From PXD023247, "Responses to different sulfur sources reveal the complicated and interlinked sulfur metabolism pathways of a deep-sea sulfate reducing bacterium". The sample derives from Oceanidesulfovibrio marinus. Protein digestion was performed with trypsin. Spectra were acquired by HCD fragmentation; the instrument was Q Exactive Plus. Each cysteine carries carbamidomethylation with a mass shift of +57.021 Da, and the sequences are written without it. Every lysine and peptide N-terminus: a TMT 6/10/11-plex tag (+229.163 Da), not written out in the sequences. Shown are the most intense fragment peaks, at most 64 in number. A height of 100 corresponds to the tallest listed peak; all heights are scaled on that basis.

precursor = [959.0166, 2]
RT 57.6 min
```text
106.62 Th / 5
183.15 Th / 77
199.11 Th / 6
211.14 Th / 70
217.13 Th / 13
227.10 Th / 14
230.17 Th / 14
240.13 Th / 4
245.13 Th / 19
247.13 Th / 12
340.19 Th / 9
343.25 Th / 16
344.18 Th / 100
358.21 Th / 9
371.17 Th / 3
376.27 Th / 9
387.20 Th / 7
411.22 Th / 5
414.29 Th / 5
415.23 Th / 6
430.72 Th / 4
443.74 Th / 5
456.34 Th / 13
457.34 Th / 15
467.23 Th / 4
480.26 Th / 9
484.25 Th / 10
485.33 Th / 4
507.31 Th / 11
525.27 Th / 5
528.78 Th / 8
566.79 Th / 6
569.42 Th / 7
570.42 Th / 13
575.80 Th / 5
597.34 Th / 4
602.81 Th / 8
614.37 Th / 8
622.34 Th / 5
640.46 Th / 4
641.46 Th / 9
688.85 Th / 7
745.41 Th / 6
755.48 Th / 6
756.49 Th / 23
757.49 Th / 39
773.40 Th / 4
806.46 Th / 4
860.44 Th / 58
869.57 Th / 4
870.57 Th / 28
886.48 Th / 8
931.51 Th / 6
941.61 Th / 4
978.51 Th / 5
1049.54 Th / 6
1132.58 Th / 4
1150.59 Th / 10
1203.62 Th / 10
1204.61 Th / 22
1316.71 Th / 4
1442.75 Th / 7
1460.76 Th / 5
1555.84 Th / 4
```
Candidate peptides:
- LAAEMDVPFLGSIPID	99%
PTMs: only the fixed ones
Monoisotopic mass: 1916.0168 Da
Precursor error: +1.0 ppm
Bond coverage: 11 of 15
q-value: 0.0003
Organism: Oceanidesulfovibrio marinus
Stretches of unproven order: V7-F9, G11-S12, I15-D16
Fragment matches:
```text
106.62 Th / 5 (n/a)
183.15 Th / 77 (n/a)
199.11 Th / 6 (n/a)
211.14 Th / 70 (n/a)
217.13 Th / 13 (n/a)
227.10 Th / 14 (n/a)
230.17 Th / 14 (intact tag)
240.13 Th / 4 (n/a)
245.13 Th / 19 (n/a)
247.13 Th / 12 (y2)
340.19 Th / 9 (n/a)
343.25 Th / 16 (b1)
344.18 Th / 100 (y3)
358.21 Th / 9 (internal PFL)
371.17 Th / 3 (n/a)
376.27 Th / 9 (n/a)
387.20 Th / 7 (n/a)
411.22 Th / 5 (n/a)
414.29 Th / 5 (b2)
415.23 Th / 6 (internal PFLG)
430.72 Th / 4 (n/a)
443.74 Th / 5 (n/a)
456.34 Th / 13 (n/a)
457.34 Th / 15 (n/a)
467.23 Th / 4 (n/a)
480.26 Th / 9 (n/a)
484.25 Th / 10 (n/a)
485.33 Th / 4 (b3)
507.31 Th / 11 (n/a)
525.27 Th / 5 (n/a)
528.78 Th / 8 (n/a)
566.79 Th / 6 (n/a)
569.42 Th / 7 (n/a)
570.42 Th / 13 (n/a)
575.80 Th / 5 (n/a)
597.34 Th / 4 (n/a)
602.81 Th / 8 (n/a)
614.37 Th / 8 (b4)
622.34 Th / 5 (n/a)
640.46 Th / 4 (n/a)
641.46 Th / 9 (n/a)
688.85 Th / 7 (n/a)
745.41 Th / 6 (b5)
755.48 Th / 6 (n/a)
756.49 Th / 23 (n/a)
757.49 Th / 39 (n/a)
773.40 Th / 4 (n/a)
806.46 Th / 4 (n/a)
860.44 Th / 58 (b6)
869.57 Th / 4 (n/a)
870.57 Th / 28 (n/a)
886.48 Th / 8 (n/a)
931.51 Th / 6 (n/a)
941.61 Th / 4 (n/a)
978.51 Th / 5 (n/a)
1049.54 Th / 6 (n/a)
1132.58 Th / 4 (n/a)
1150.59 Th / 10 (n/a)
1203.62 Th / 10 (b9)
1204.61 Th / 22 (n/a)
1316.71 Th / 4 (b10)
1442.75 Th / 7 (b12-H2O)
1460.76 Th / 5 (b12)
1555.84 Th / 4 (b13-H2O)
```